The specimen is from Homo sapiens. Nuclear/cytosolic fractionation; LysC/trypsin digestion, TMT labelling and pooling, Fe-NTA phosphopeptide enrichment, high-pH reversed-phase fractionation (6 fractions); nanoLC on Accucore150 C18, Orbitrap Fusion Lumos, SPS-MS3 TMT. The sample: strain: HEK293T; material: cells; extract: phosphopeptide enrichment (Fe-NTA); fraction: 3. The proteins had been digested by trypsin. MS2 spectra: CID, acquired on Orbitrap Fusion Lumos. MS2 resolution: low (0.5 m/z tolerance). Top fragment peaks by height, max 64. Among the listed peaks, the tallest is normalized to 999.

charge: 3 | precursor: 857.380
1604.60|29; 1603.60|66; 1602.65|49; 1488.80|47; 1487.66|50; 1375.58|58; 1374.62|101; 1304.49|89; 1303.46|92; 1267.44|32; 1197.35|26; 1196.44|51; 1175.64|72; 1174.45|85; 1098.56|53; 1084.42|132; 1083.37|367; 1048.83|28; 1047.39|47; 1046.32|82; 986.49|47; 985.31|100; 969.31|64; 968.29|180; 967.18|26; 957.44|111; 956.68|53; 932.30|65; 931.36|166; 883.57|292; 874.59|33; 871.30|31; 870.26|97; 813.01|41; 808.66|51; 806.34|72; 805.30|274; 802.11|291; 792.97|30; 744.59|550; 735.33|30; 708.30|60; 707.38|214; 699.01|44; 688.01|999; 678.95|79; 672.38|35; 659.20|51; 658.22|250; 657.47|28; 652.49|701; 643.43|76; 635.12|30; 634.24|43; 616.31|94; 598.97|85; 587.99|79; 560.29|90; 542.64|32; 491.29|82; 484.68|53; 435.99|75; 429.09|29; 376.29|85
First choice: [TMT6plex]-AEGEWEDQEALDYFS[Phospho]DK[TMT6plex] (99%)
Theoretical neutral mass: 2569.1303 Da; Share of listed intensity explained: 89%; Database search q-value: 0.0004; Taxon: Homo sapiens; Observed mass: 2569.118 Da
Peak assignments: y1 = 376.29, y5++ = 484.68, y2 = 491.29, y3-H3PO4 = 560.29, b8++ = 587.99, y7++ = 598.97, b4 = 616.31, y8++ = 634.24, b9++ = 652.49, y3 = 658.22, y3 M+1 = 659.20, b10++ = 688.01, y9++ = 699.01, y4-H3PO4 = 707.38, y4-H3PO4 M+1 = 708.30, b11-H2O++ = 735.33, b11++ = 744.59, b12-H2O++ = 792.97, b12++ or b5 = 802.11, y4 = 805.30, y4 M+1 = 806.34, y5-H3PO4 = 870.26, y5-H3PO4 M+1 = 871.30, b13++ = 883.57, b6 = 931.36, b6 M+1 = 932.30, y5 = 968.29, y5 M+1 = 969.31, y6-H3PO4 = 985.31, y6-H3PO4 M+1 = 986.49, b7 = 1046.32, b7 M+1 = 1047.39, b16-H3PO4++ = 1048.83, y6 = 1083.37, y6 M+1 = 1084.42, y7-H3PO4 = 1098.56, b8 = 1174.45, b8 M+1 = 1175.64, y7 = 1196.44, y7 M+1 = 1197.35, y8 = 1267.44, b9 = 1303.46, b9 M+1 = 1304.49, b10 = 1374.62, b10 M+1 = 1375.58, b11 = 1487.66, b11 M+1 = 1488.80, b12 = 1602.65